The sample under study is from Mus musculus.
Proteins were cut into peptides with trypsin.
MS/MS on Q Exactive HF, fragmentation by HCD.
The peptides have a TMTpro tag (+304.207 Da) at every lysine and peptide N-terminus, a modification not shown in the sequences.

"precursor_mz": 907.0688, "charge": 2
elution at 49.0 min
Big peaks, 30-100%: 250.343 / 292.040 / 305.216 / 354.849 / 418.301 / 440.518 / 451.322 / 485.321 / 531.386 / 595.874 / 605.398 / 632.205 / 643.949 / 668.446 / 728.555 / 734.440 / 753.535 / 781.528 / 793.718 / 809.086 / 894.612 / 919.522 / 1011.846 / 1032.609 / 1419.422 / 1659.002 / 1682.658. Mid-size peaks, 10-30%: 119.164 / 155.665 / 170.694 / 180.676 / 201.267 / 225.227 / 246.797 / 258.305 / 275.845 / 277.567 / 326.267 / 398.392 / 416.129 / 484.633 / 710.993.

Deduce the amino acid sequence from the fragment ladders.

The neutral mass of the precursor (m/z 907.0688, 2+) is 1812.123 Da.

y ions: C-terminus first, starting mass water plus a proton (19.018):
y1 451.322: +432.304 = K(+304.21)
y3 605.398: +154.076 = maybe G + P; order not shown
y4 734.440: +129.042 = E
y6 919.522: +185.082 = maybe A + N, or G + Q; order not shown
y7 1032.609: +113.087 = L/I
How far from the last y ion to MH+? 780.52 = a stretch that the mass alone does not identify

Beginning at a proton (1.007), read the b ions from the N-terminus:
b1 418.301: +417.294 = L/I with the terminal +304.21
b2 531.386: +113.085 = L/I
b3 668.446: +137.060 = H
b4 781.528: +113.082 = L/I
b5 894.612: +113.084 = L/I

Sequence with mass gaps: LLHLL{185.082}E{154.076}K. Mass does not tell L from I, so L stands for either.

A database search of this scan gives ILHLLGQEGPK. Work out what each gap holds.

- GQ: calculated 185.080, observed 185.082
- GP: calculated 154.074, observed 154.076
Its calculated mass is 1812.112 Da, and the precursor gives 1812.123.

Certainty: very strong, 99%
What each peak is:
- 668.446: b3
- 781.528: b4
- 605.398: y3
- 305.216: whole tag
- 531.386: b2
- 753.535: a4
- 734.440: y4
- 919.522: y6
- 894.612: b5
- 595.874: b8-H2O^2
- 451.322: y1
- 418.301: b1
- 1032.609: y7